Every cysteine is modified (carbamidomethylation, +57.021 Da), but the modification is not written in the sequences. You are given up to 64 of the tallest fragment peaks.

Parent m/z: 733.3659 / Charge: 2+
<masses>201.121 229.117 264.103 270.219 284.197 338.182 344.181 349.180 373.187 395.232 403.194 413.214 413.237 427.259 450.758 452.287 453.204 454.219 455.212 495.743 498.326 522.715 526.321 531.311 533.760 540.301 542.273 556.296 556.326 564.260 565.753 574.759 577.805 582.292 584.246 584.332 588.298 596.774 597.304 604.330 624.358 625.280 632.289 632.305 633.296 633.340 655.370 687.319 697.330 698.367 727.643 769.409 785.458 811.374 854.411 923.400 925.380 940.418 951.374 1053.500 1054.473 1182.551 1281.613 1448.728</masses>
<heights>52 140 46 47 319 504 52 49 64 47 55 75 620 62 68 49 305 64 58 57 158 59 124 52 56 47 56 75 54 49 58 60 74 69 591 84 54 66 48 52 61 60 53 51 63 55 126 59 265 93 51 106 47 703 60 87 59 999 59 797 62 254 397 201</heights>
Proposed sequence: ALVELENLMDYR (confidence 0.90)
PTMs: none
Theoretical neutral mass: 1464.7283 Da
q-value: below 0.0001
Order not fixed by the main ion series: A1-L2, Y11-R12
Ion assignments: y(2) at 338.182; y(3) at 453.204; y(4) at 584.246; y(5) at 697.330; y(6) at 811.374; y(7) at 940.418; y(8) at 1053.500; y(9) at 1182.551; y(10) at 1281.613; b(3) at 284.197; b(4) at 413.237; b(5) at 526.321; b(6) at 655.370; b(7) at 769.409; y(7)-NH3 at 923.400; y(10)-H2O^2 at 632.305; b(4)-H2O at 395.232; a(5) at 498.326; VE-CO internal at 201.121; VE internal at 229.117

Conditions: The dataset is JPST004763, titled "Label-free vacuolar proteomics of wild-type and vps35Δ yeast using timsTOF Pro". Sample: Saccharomyces cerevisiae. Sample details: strain: BY4741; material: isolated vacuoles; genotype: vps35 deletion; time: stationary phase. The peptides result from digestion with trypsin. Data acquired on timsTOF Pro.